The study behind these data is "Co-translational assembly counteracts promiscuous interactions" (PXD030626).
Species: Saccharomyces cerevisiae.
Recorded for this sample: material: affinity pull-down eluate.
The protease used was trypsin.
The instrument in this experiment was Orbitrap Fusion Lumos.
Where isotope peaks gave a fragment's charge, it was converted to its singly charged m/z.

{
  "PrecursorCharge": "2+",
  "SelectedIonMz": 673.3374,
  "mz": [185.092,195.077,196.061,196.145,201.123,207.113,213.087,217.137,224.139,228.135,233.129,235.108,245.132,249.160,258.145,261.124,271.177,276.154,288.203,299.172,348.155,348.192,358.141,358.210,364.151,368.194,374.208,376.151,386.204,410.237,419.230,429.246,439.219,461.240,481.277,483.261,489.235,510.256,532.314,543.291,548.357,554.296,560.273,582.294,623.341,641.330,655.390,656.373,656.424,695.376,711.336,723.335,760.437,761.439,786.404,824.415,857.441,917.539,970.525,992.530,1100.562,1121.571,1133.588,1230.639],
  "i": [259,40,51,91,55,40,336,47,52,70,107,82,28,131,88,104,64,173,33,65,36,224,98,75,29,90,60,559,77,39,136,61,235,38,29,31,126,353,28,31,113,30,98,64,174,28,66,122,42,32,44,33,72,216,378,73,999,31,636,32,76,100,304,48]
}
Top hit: DPYLAYIAYEK
Match probability: 99%
Precursor mass error: +0.1 ppm
Cleavages seen: 9 of 10
Source protein: Clathrin heavy chain (CHC1, P22137)
Species: Saccharomyces cerevisiae
Observed mass: 1344.660 Da
Residues whose order the peaks leave open: E10-K11
Assignments: 185.092: a2, 195.077: b2-H2O, 207.113: int AY-CO, 213.087: b2, 233.129: int PY-CO, 235.108: int AY, 258.145: y2-H2O, 261.124: int PY, 276.154: y2, 348.155: a3, 348.192: int YLA, 358.141: b3-H2O, 364.151: int AYE, 374.208: int PYL, 376.151: b3, 419.230: int AYIA, 439.219: y3, 461.240: a4, 489.235: b4, 510.256: y4, 560.273: b5, 623.341: y5, 723.335: b6, 786.404: y6, 857.441: y7, 970.525: y8, 1133.588: y9, 1230.639: y10